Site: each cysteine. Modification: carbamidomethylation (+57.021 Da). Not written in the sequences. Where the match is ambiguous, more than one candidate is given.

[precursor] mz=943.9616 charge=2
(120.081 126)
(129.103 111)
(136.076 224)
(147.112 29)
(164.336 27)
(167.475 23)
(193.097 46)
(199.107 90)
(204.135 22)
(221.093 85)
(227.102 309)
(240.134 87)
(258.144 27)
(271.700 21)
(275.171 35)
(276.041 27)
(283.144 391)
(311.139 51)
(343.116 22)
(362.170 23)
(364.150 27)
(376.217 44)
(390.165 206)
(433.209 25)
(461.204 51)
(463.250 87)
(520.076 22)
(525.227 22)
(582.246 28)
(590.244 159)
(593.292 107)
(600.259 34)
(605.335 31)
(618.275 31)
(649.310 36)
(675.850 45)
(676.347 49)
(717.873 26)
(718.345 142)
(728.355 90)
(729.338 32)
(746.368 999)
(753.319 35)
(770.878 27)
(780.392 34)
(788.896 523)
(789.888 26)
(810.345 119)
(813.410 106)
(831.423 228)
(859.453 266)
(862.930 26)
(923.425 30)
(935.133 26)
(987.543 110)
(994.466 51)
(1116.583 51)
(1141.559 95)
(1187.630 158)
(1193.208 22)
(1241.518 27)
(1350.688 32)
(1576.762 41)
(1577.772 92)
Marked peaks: y1 +K 147.11 | y2 +Q 275.17 | y3 +T 376.22 | y4 +S 463.25 | y6 +GE 649.31 | y7 +P 746.37 | y8 +I 859.45 | y9 +K 987.54 | y10 +E 1116.58 | y11 +A 1187.63 | y12 +Y 1350.69 | y12^2+ 675.85 | y14 +PE 1576.76 | y14^2+ 788.90 | b2 +YF 311.14 | b9 1141.56 | y1-H2O 129.10 | y2-NH3 258.14 | y7-H2O 728.36 | y7-NH3 729.34 | y14-NH3^2+ 780.39 | b6-H2O 753.32 | a2 283.14 | internal PE-CO 199.11 | internal PE 227.10 | internal EYA 364.15 | internal PEY 390.17 | internal PEYA 461.20 | internal PEYAE 590.24 | internal PGESTQ 600.26 | immonium F 120.08 | immonium Y 136.08 | y12^2+ M+1 676.35
Potential peptides:
* YFPEYAEKIPGESTQK	0.99
Theoretical neutral mass: 1885.9098 Da
Mass error: -0.6 ppm
Intensity explained: 74%
Cleavages seen: 12 of 15
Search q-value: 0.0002
Organism: Homo sapiens
Precursor neutral mass: 1885.909 Da
Order not shown by the fragments: Y1-F2, P3-E4, G11-E12

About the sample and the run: Sampled organism(s): Homo sapiens. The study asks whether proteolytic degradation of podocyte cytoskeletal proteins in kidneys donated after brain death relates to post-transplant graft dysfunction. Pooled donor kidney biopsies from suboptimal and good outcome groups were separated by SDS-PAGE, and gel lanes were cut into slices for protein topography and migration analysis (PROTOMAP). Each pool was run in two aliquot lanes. Digest: trypsin. Spectra from Q Exactive HF.